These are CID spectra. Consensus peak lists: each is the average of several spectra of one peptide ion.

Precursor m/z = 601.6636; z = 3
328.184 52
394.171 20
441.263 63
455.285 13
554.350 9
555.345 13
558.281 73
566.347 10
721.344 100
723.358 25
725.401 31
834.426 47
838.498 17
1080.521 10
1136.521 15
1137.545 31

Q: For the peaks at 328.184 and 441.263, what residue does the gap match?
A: Gap of 113.079 observed, consistent with residue mass 113.084 for leucine or isoleucine (L/I).

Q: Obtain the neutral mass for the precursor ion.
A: Computed: 1801.969 Da. Method: (m/z − 1.00728) × 3.

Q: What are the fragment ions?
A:
328.18  b3
441.26  b4
455.29  internal DILI
554.35  b5
558.28  y4
721.34  y5
834.43  y6
838.50  b9
1136.52  y10

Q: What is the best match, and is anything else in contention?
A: VDILILGGGMIYTFYK (prob. 99%)

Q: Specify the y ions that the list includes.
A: y4, y5, y6 and y10.

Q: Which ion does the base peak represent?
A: Identity of m/z 721.344: y5 - the last 5 residues (YTFYK), charge 1+.